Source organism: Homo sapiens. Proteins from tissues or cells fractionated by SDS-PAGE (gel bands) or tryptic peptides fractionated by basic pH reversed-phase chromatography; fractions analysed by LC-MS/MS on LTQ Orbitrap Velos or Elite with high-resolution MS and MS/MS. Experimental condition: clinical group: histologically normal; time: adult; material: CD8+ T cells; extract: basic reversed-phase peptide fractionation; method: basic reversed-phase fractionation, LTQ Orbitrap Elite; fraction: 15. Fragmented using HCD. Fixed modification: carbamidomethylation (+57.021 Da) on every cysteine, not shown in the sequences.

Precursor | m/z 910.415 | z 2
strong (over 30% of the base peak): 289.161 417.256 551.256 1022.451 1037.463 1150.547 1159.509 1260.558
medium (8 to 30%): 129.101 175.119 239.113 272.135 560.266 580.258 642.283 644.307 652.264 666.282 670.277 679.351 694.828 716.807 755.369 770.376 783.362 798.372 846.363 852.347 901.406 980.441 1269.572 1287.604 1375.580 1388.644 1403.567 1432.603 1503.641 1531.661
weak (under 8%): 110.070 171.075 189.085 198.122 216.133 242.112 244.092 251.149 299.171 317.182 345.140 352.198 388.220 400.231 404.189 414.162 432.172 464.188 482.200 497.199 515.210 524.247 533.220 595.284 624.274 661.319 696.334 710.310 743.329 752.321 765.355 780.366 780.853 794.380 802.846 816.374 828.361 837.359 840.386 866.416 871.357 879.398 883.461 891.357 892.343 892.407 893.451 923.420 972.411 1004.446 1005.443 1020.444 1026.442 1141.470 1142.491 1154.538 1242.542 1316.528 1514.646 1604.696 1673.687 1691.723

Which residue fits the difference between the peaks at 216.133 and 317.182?
The interval measures 101.049 and matches threonine (T), residue mass 101.048.

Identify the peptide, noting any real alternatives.
- KSTAGDTHLGGEDFDNR [0.99]

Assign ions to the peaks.
H immonium: 110.070
internal ST-18: 171.075
y1: 175.119
internal ST: 189.085
b2-18: 198.122
b2: 216.133
internal TH: 239.113
internal AGD: 244.092
internal HL: 251.149
y2-17: 272.135
y2: 289.161
b3-18: 299.171
b3: 317.182
internal TAGD: 345.140
internal THL: 352.198
b4: 388.220
y3: 404.189
y4: 551.256
b6: 560.266
y10^2+: 580.258
b7: 661.319
y5: 666.282
y13^2+: 716.807
y14^2+: 752.321
a8: 770.376
b8-18: 780.366
b8: 798.372
y15^2+: 802.846
y16-18^2+: 837.359
y16^2+: 846.363
y7: 852.347
y8-18: 891.357
y8-17: 892.343
b9-18: 893.451
precursor-18^2+: 901.406
y9-18: 1004.446
y9: 1022.451
y10-17: 1142.491
b12: 1154.538
y10: 1159.509
y11-18: 1242.542
y11: 1260.558
b13: 1269.572
y12: 1375.580
y13: 1432.603
y14: 1503.641
b15-17: 1514.646
b15: 1531.661
y15: 1604.696
y16: 1691.723

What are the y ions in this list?
y1, y2, y3, y4, y5, y7, y9, y10, y11, y12, y13, y14, y15 and y16.

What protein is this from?
Heat shock-related 70 kDa protein 2 (HSPA2, P54652), residues 223 to 239; the same sequence is also encoded elsewhere (other genes: 1).